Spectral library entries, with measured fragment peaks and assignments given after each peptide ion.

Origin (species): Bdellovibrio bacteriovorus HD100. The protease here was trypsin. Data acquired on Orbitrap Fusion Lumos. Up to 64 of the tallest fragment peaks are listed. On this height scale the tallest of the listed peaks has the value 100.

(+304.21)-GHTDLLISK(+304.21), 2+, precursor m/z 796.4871
* '226.822': 100
* '230.170': 15
* '232.176': 12
* '233.180': 13
* '305.214': 34 "tag ion"
* '324.124': 8
* '336.236': 7
* '362.237': 11 "b1"
* '376.287': 12
* '389.543': 7
* '404.284': 39
* '451.321': 31 "y1"
* '499.295': 15 "b2"
* '532.344': 24
* '538.352': 58 "y2"
* '540.364': 8
* '645.421': 9
* '646.434': 11
* '651.438': 20 "y3"
* '702.410': 11
* '715.369': 44 "b4"
* '745.388': 12
* '764.520': 14 "y4"
* '787.482': 17 "parent-H2O^2"
* '787.951': 9
* '817.464': 11
* '828.454': 38 "b5"
* '877.607': 20 "y5"
* '941.538': 43 "b6"
* '992.630': 17 "y6"
* '1054.619': 35 "b7"
* '1060.607': 12
* '1093.684': 14 "y7"
* '1141.647': 12 "b8"
* '1188.645': 18
* '1287.741': 13
* '1413.784': 22
* '1418.794': 13
* '1429.808': 12
* '1430.807': 98
* '1435.819': 40
* '1436.819': 57
Conf.: 99%

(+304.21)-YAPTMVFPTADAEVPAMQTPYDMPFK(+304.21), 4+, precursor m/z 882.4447
* '120.080': 11 "immonium F"
* '169.096': 9 "AP internal"
* '186.377': 5
* '201.123': 5
* '226.821': 100
* '252.019': 4
* '295.342': 4
* '300.137': 5 "PAM internal"
* '305.214': 5 "tag ion"
* '348.223': 21 "y3^2"
* '358.142': 9
* '360.205': 6
* '376.149': 24 "PYD internal"
* '385.171': 16 "PTAD internal"
* '425.727': 12
* '428.194': 10 "PAMQ internal"
* '434.730': 13
* '439.268': 6
* '451.319': 28 "y1"
* '468.276': 19 "b1"
* '477.194': 6 "TPYD internal"
* '484.265': 19
* '511.232': 8
* '511.844': 5
* '529.241': 7 "PAMQT internal"
* '539.312': 34 "b2"
* '548.372': 17
* '567.242': 8
* '567.304': 5
* '585.250': 17 "PTADAE internal"
* '598.385': 8 "y2"
* '656.321': 5
* '684.319': 13
* '695.439': 83 "y3"
* '719.402': 15 "b4-H2O"
* '732.319': 5
* '735.399': 16
* '737.416': 31 "b4"
* '785.396': 5
* '788.463': 5
* '826.482': 19 "y4"
* '840.456': 5 "a5"
* '854.470': 10
* '856.425': 5 "y12-H2O^2"
* '865.931': 6
* '867.448': 5
* '868.453': 43 "b5"
* '904.386': 6
* '941.506': 10 "y5"
* '967.045': 9
* '967.521': 42 "b6"
* '1023.579': 5
* '1031.218': 5
* '1064.225': 5
* '1086.592': 5 "a7"
* '1114.591': 45 "b7"
* '1194.632': 9
* '1201.628': 29 "y7"
* '1287.795': 4
* '1302.667': 6 "y8"
* '2340.278': 5
* '2982.230': 11
* '3337.668': 5
* '3369.130': 5
Conf.: 99%

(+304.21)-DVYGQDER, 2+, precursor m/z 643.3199
* '175.119': 13 "y1"
* '204.200': 2
* '226.825': 22
* '241.588': 2
* '287.135': 3 "y2-NH3"
* '289.103': 2
* '304.161': 85 "y2"
* '384.151': 4
* '402.164': 3 "y3-NH3"
* '420.241': 20 "b1"
* '482.247': 5
* '491.315': 3 "a2"
* '519.309': 14 "b2"
* '604.266': 5 "y5"
* '626.301': 3
* '654.370': 2
* '682.374': 14 "b3"
* '739.393': 6 "b4"
* '745.323': 4
* '756.424': 3
* '767.331': 6 "y6"
* '866.399': 39 "y7"
* '951.382': 3
* '981.426': 3
* '982.480': 31 "b6"
* '1053.459': 5
* '1107.473': 14
* '1124.499': 67
* '1125.497': 100
* '1125.637': 7
* '1152.487': 4
* '1153.494': 6
Conf.: 99%